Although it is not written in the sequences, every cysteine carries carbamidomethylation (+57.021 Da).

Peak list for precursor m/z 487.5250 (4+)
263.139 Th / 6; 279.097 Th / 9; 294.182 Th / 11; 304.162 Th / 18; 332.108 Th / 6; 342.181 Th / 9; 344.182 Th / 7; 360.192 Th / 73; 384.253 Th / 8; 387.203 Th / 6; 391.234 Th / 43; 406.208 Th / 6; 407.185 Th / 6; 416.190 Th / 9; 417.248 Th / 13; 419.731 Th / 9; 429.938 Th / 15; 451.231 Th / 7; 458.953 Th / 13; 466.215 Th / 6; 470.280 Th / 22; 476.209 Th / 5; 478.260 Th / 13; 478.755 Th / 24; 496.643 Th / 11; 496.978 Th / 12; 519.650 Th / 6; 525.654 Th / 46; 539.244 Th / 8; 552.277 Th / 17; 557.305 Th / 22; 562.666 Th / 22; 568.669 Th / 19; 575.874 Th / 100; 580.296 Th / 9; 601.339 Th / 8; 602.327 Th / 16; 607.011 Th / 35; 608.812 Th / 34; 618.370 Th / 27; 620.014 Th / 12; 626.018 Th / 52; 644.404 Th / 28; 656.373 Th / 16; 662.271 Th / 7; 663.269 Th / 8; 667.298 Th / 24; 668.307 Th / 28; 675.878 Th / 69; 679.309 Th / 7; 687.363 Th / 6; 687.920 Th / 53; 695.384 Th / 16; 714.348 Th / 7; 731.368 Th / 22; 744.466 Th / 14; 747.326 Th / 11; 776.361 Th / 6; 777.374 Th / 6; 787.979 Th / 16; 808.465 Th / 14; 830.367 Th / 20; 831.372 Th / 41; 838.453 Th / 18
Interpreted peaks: y10(2+) = 575.874; y12(2+) = 687.920; y17(3+) = 626.018; y14(3+) = 525.654; y16(3+) = 607.011; y11(2+) = 644.404; y15(3+) = 568.669; y14(2+) = 787.979; y11(3+) = 429.938; y13(2+) = 744.466; y12(3+) = 458.953; y13(3+)+i = 496.978; y13(3+) = 496.643; y10(3+) = 384.253; int DES = 332.108
Call: AGDESLSHPLLTARPVKR [90%]
Mods: none
Monoisotopic mass: 1946.0698 Da
Share of listed intensity explained: 35%
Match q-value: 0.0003
Organism: Myxococcus xanthus
Precursor neutral mass: 1946.071 Da
Order not shown by the fragments: P9-R18

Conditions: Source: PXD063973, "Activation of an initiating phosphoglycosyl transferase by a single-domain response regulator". The sample under study is from Myxococcus xanthus DK 1622. Sample details: strain: DK1622 background; material: cells. enzyme=trypsin. Spectra were recorded on Orbitrap Exploris 480 using HCD fragmentation.